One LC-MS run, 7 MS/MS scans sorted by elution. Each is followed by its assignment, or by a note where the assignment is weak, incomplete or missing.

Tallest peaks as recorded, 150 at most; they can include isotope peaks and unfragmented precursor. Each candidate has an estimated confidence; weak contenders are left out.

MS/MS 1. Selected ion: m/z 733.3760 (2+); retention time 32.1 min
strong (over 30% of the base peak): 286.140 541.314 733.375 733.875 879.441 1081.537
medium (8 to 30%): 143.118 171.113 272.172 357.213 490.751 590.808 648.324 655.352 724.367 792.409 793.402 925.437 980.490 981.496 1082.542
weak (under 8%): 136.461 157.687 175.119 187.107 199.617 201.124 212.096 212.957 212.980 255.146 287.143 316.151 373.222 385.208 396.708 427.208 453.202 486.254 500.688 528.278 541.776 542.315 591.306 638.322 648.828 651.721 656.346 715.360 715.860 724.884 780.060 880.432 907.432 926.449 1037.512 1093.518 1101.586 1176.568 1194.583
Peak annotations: y1 = 175.12, y2 = 272.17, y3 = 373.22, y5 = 541.31, y6 = 655.35, y7 = 792.41, y7++ = 396.71, y8 = 879.44, y9 = 980.49, y9++ = 490.75, y10 = 1081.54, y11++ = 590.81, y12++ = 648.32, b2 = 171.11, b3 = 286.14, b4 = 385.21, b5 = 486.25, b9 = 925.44, b11 = 1093.52, b12 = 1194.58, y2-NH3 = 255.15, y6-NH3 = 638.32, b9-H2O = 907.43, b12-H2O = 1176.57, a2 = 143.12, a4 = 357.21, prec-H2O++ = 724.37, prec++ = 733.38, internal VT = 201.12, internal DVT = 316.15, b3 isotope = 287.14, y5 isotope = 542.32, y11++ isotope = 591.31, y12++ isotope = 648.83, prec++ isotope = 733.88, y9 isotope = 981.50, y10 isotope = 1082.54
Shortlist:
1. GLDVTTSHNPATPR	confident, 99%
PTMs: none | Chemical formula: C61H100N20O22 | Calculated monoisotopic mass: 1464.7321 Da | Cleavages seen: 11 of 13 | Observed mass: 1464.737 Da

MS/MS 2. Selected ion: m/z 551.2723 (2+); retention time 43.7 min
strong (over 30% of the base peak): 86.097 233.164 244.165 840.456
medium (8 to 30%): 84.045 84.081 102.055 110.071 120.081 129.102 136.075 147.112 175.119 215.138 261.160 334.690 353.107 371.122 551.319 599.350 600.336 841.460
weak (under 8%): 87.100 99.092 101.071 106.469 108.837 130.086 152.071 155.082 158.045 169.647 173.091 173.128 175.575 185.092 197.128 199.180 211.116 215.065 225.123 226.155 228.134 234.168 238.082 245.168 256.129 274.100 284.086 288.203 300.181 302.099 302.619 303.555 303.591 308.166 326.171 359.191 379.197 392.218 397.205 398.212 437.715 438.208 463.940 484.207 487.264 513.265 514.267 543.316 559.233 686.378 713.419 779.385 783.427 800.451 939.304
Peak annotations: y1 = 147.11, y2 = 244.17, y3 = 359.19, y5 = 543.32, y6 = 600.34, y7 = 713.42, y8 = 800.45, b1 = 158.05, b2 = 215.07, b3 = 302.10, b6 = 559.23, y1-H2O = 129.10, y1-NH3 = 130.09, y2-H2O = 226.16, y8-NH3 = 783.43, y8-NH3++ = 392.22, b3-H2O = 284.09, b4-H2O = 371.12, b5-H2O = 484.21, a3 = 274.10, internal IDP = 326.17, internal AIDP = 397.21, imm(E-H2O) = 84.05, imm(K-NH3) = 84.08, imm(L/I) = 86.10, imm(E) = 102.06, imm(L/I) isotope = 87.10, y2 isotope = 245.17
Shortlist:
1. (fo)-EGSSIGAIDPK	probable, 90%
PTMs: formylation on the N-terminus | Chemical formula: C46H76N12O19 | Calculated monoisotopic mass: 1100.5350 Da | Cleavages seen: 9 of 10 | Observed mass: 1100.530 Da

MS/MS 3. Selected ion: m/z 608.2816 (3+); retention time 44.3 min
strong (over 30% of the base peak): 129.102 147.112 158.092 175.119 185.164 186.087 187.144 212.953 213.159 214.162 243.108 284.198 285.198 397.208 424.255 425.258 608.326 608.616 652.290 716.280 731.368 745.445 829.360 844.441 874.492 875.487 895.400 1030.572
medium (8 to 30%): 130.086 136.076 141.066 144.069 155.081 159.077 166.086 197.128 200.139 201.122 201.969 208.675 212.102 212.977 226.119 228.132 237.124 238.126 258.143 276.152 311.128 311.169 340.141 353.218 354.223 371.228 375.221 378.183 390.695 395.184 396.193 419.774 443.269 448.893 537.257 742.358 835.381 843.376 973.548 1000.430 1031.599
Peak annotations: y1 = 175.12, y5 = 537.26, y6 = 652.29, y7++ = 390.70, y8 = 895.40, y13++ = 742.36, y14++ = 843.38, b2 = 340.14, b5 = 716.28, b6 = 829.36, y1-NH3 = 158.09
Shortlist:
1. HW(ox)DFNIVDKDTSSSR	possible, 55%
2. H(ox)WDFNIVDKDTSSSR	unlikely, 15%
3. something unlisted	unlikely, 30%
Observed mass: 1821.823 Da

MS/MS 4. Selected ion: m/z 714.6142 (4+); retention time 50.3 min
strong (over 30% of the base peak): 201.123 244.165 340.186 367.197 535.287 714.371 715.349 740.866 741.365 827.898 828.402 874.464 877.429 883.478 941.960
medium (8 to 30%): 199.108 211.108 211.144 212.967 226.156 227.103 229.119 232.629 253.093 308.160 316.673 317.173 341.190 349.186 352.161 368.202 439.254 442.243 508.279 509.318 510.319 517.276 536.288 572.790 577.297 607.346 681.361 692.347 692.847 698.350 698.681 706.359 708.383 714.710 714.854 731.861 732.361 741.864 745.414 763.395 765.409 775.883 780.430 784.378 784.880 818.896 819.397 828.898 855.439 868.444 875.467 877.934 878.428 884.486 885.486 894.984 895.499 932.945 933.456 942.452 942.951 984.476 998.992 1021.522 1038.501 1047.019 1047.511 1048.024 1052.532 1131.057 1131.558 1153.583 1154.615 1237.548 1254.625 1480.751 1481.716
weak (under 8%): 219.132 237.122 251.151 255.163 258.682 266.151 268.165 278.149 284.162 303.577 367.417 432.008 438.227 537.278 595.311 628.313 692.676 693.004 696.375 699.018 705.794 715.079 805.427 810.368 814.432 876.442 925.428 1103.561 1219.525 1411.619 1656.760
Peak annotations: y2 = 244.17, y4 = 509.32, y4++ = 255.16, y6 = 681.36, y7 = 780.43, y9 = 1052.53, y10 = 1153.58, y10++ = 577.30, y11 = 1254.63, y12++ = 692.35, y13 = 1480.75, y13++ = 740.87, y14++ = 784.38, y15++ = 827.90, y16++ = 877.43, y17++ = 941.96, y17+++ = 628.31, y19++ = 1047.02, y19+++ = 698.35, y21++ = 1131.06, y25+++ = 876.44, b2 = 229.12, b6 = 595.31, b8 = 763.40, y2-H2O = 226.16, y13-H2O++ = 731.86, y13-NH3++ = 732.36, y14-NH3++ = 775.88, y15-H2O++ = 818.90, y16-H2O++ = 868.44, y17-H2O++ = 932.95, y19-NH3++ = 1038.50, b2-H2O = 211.11, b3-H2O = 308.16, a2 = 201.12, internal PT = 199.11, internal PL = 211.14, internal PE = 227.10, internal DH = 253.09, internal PAP = 266.15, internal VPA = 268.17, internal PLE = 340.19, internal PAPT = 367.20, internal PLEV = 439.25, internal PAPLE = 508.28, internal PAPTPA = 535.29, internal PAPLEV = 607.35, internal PLE isotope = 341.19, internal PAPT isotope = 368.20, y4 isotope = 510.32, internal PAPTPA isotope = 536.29, y12++ isotope = 692.85, y19+++ isotope = 698.68, y19+++ 2nd isotope = 699.02, y13++ isotope = 741.37, y13++ 2nd isotope = 741.86, y14++ isotope = 784.88, y15-H2O++ isotope = 819.40, y15++ isotope = 828.40, y15++ 2nd isotope = 828.90, y16++ isotope = 877.93, y16++ 2nd isotope = 878.43, y21++ isotope = 1131.56
Shortlist:
1. EVPAPTPAPLEVSSPETTEE(me)VGDHKPK	possible, 45%
2. EVPAPTPAPLEVSSPETTE(me)EVGDHKPK	possible, 45%
Observed mass: 2854.428 Da

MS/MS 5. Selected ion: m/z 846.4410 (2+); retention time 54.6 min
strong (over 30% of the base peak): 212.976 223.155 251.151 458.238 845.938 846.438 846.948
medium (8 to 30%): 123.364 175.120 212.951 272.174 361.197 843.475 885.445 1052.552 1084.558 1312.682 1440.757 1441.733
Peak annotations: y1 = 175.12, y2 = 272.17, y10 = 1084.56, y12 = 1312.68, y13 = 1440.76, b2 = 251.15, b3-H2O = 361.20, a2 = 223.16
Shortlist:
1. HLQEVADEEIAALPR isolated at M+1	probable, 90%
PTMs: none | Chemical formula: C73H119N21O25 | Calculated monoisotopic mass: 1689.8686 Da | Cleavages seen: 5 of 14 | Observed mass: 1690.867 Da (M+1 peak)

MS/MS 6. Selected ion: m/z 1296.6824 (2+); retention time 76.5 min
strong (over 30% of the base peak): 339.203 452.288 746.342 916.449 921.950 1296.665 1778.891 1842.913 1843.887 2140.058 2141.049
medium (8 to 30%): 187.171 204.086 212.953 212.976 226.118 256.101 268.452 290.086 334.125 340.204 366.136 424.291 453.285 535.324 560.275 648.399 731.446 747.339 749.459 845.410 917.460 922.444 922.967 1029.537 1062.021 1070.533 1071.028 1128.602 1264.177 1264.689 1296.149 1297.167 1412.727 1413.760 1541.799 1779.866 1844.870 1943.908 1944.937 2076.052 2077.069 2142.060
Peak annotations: y5 = 560.28, y7 = 746.34, y8 = 845.41, y9 = 916.45, y10 = 1029.54, y11 = 1128.60, y15 = 1412.73, y16 = 1541.80, y19 = 1842.91, y19++ = 921.95, y22 = 2140.06, y22++ = 1070.53, b3 = 339.20, b4 = 452.29, b6 = 648.40, b7 = 749.46, y19-CH4SO = 1778.89, y22-NH3++ = 1062.02, b7-H2O = 731.45, a4 = 424.29, prec-CH4SO++ = 1264.18, internal PQ = 226.12, internal PQLPV = 535.32, b3 isotope = 340.20, y7 isotope = 747.34, y9 isotope = 917.46, y22++ isotope = 1071.03, prec-CH4SO++ isotope = 1264.69, y22 isotope = 2141.05, y22 2nd isotope = 2142.06
Shortlist:
1. LPQLPVTPGM(ox)EGAGVVIAVGEGVNDR isolated at M+1	possible, 60%
2. LPQLPVTP(ox)GMEGAGVVIAVGEGVNDR isolated at M+1	unlikely, 30%
Observed mass: 2591.350 Da (M+1 peak)

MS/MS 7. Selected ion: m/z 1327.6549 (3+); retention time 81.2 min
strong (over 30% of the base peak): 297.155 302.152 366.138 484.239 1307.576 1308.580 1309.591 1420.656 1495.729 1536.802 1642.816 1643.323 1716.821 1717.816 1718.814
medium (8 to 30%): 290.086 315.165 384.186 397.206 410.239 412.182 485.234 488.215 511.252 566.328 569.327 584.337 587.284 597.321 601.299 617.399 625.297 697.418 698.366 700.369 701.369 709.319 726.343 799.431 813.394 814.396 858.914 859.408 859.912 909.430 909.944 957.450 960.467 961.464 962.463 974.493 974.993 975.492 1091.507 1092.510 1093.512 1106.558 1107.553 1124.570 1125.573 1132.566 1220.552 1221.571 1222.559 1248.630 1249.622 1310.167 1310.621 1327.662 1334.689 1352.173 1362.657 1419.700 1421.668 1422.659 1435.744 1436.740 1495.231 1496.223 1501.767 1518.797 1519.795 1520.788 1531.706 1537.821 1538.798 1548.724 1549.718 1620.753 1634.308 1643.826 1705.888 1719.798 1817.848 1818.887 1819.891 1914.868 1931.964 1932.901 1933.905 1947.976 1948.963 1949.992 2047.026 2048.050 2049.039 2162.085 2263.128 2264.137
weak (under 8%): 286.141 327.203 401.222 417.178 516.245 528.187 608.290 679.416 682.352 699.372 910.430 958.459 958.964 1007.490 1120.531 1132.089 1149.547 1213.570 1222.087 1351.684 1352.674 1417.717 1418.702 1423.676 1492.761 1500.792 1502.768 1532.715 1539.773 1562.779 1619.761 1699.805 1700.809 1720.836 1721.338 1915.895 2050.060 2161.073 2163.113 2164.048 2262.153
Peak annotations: y3 = 397.21, y4 = 484.24, y5 = 597.32, y6 = 698.37, y7 = 813.39, y8 = 960.47, y9 = 1091.51, y10 = 1220.55, y11 = 1307.58, y12 = 1420.66, y13 = 1548.72, y14 = 1619.76, y15 = 1716.82, y15++ = 858.91, y16 = 1817.85, y16++ = 909.43, y22++ = 1221.57, b3 = 302.15, b4 = 401.22, b5 = 516.25, b6 = 587.28, b7 = 700.37, b8 = 799.43, b11 = 1124.57, b13 = 1334.69, b14 = 1435.74, b15 = 1536.80, b19 = 1947.98, b19++ = 974.49, b20 = 2047.03, b21 = 2161.07, b22 = 2262.15, y13-NH3 = 1531.71, y15-NH3 = 1699.81, y17-NH3 = 1914.87, y17-H2O++ = 957.45, y18-NH3++ = 1007.49, y26-H2O++ = 1418.70, b7-H2O = 682.35, b11-H2O = 1106.56, b15-H2O = 1518.80, internal AVD = 286.14, internal PAQ = 297.16, internal VNT = 315.17, internal TPAN = 384.19, internal PAQI = 410.24, internal PANE = 412.18, internal MAVD = 417.18, internal PANEV = 511.25, y6 isotope = 699.37, b7 isotope = 701.37, y7 isotope = 814.40, y8 isotope = 961.46, y8 2nd isotope = 962.46, b19++ isotope = 974.99, b19++ 2nd isotope = 975.49, y9 isotope = 1092.51, y9 2nd isotope = 1093.51, b11-H2O isotope = 1107.55, b11 isotope = 1125.57, y11 isotope = 1308.58, y11 2nd isotope = 1309.59, y12 isotope = 1421.67, b14 isotope = 1436.74, b15-H2O isotope = 1519.80, b15-H2O 2nd isotope = 1520.79, y13-NH3 isotope = 1532.72, y13 isotope = 1549.72, y14 isotope = 1620.75, y15-NH3 isotope = 1700.81, y15 isotope = 1717.82, y15 2nd isotope = 1718.81, b21 isotope = 2162.09
Shortlist:
1. VMAVDALVTSHPLTTPANEVNTPAQISEMFDTISYSK isolated at M+3	probable, 90%
2. VMAVDALVTSHPLTTPANEVN(deam)TPAQISEMFDTISYSK isolated at M+2	unlikely, 10%
PTMs: none | Chemical formula: C174H277N43O59S2 | Calculated monoisotopic mass: 3976.9438 Da | Cleavages seen: 26 of 36 | Observed mass: 3979.943 Da (M+3 peak)

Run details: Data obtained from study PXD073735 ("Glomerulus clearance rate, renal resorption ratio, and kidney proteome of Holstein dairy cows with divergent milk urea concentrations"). Taxon: Bos taurus. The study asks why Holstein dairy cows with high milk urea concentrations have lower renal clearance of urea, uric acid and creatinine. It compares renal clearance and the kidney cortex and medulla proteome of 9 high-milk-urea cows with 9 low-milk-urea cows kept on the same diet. Sample conditions: strain: German Holstein; material: kidney cortex and medulla; medium: total mixed ration, 15% crude protein. The sample was digested using trypsin. Instrument = Q Exactive HF.